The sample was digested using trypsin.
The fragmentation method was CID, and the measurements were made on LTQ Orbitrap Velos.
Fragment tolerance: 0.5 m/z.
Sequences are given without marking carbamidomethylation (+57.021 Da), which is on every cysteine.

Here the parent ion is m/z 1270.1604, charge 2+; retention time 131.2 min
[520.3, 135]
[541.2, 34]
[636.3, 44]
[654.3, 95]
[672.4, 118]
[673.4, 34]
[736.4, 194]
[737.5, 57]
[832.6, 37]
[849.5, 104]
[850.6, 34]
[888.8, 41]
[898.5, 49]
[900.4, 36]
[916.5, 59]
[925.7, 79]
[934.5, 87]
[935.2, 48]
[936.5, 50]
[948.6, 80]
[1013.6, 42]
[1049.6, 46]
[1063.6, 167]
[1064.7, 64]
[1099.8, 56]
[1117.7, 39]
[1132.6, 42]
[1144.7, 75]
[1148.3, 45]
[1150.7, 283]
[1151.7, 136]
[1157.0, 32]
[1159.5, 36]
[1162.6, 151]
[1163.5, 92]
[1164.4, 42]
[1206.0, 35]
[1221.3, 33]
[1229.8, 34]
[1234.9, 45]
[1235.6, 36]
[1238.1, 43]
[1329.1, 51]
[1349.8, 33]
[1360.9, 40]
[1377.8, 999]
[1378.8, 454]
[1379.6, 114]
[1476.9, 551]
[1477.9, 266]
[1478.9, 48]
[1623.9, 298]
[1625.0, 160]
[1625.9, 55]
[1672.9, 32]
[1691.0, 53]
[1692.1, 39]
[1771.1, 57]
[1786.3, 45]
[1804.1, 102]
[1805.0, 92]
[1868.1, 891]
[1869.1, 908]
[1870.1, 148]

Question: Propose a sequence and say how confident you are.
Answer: LLDGSGEPFFVLNSDVISEYPLK
Assignment confidence: 99%

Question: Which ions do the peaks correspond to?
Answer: 520.3 = y4, 654.3 = b7-18, 672.4 = b7, 673.4 = b7 iso1, 736.4 = y6, 737.5 = y6 iso1, 849.5 = y7, 850.6 = y7 iso1, 898.5 = b9-18, 916.5 = b9, 934.5 = y16^2+, 948.6 = y8, 1063.6 = y9 or b10, 1099.8 = y20^2+, 1132.6 = y10-18, 1144.7 = b11-18, 1150.7 = y10, 1151.7 = y10 iso1, 1162.6 = b11, 1163.5 = b11 iso1, 1377.8 = y12, 1378.8 = y12 iso1, 1476.9 = y13, 1477.9 = y13 iso1, 1623.9 = y14, 1625.0 = y14 iso1, 1672.9 = b16-18, 1691.0 = b16, 1692.1 = b16 iso1, 1771.1 = y15, 1804.1 = b17, 1805.0 = b17 iso1, 1868.1 = y16, 1869.1 = y16 iso1

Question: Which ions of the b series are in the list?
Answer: b7, b9, b11, b16 and b17.